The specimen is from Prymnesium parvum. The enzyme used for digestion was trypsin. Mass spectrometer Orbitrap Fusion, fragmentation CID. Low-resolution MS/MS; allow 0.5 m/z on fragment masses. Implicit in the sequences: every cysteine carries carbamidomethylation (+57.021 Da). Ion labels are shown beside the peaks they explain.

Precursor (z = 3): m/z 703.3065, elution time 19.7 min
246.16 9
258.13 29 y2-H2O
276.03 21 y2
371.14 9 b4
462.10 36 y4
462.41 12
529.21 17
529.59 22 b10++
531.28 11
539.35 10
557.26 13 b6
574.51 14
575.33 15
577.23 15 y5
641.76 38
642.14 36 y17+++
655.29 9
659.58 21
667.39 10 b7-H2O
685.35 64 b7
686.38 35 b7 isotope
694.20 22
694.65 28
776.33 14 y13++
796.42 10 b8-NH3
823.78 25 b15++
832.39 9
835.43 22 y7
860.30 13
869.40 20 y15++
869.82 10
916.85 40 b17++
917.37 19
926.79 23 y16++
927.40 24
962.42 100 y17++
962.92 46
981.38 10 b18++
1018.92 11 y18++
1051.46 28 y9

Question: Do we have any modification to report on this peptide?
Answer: No modifications to list.

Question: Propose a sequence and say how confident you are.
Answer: ALADADKKEDSEEEDGEEK, 99%